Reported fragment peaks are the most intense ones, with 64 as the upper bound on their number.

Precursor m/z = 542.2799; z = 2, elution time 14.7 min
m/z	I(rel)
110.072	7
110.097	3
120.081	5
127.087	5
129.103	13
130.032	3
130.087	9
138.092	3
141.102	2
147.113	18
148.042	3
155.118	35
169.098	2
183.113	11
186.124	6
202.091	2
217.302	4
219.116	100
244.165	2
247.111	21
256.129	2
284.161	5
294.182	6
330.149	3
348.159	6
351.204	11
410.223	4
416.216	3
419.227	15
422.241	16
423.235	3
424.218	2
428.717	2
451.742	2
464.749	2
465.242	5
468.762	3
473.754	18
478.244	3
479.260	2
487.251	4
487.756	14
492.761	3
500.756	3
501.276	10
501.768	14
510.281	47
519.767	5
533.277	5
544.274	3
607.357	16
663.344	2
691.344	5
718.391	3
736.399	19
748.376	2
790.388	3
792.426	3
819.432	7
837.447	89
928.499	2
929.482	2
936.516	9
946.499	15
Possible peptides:
1. M[Oxidation]VTEK[Carbamidomethyl]AGFK (favoured, 75%)
Neutral mass: 1082.545 Da
Marked peaks: 120.081 imm(F), 129.103 y1-H2O+, 130.087 y1-NH3+, 147.113 y1+, 183.113 b2-CH4SO+, 219.116 a2+, 247.111 b2+, 284.161 b3-CH4SO+, 294.182 y2+, 330.149 b3-H2O+, 348.159 b3+, 351.204 y3+, 410.223 y7-H2O++, 416.216 int(TEK[Carbamidomethyl]), 419.227 y7++, 422.241 y4+, 468.762 y8++, 487.251 int(TEK[Carbamidomethyl]A), 510.281 prec-CH4SO++, 533.277 prec-H2O++, 607.357 y5+, 718.391 y6-H2O+, 736.399 y6+, 819.432 y7-H2O+, 837.447 y7+, 936.516 y8+

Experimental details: Sample organism: Homo sapiens. Enzymatic digestion was performed using trypsin. Tandem mass spectra were obtained on Q Exactive by means of HCD fragmentation.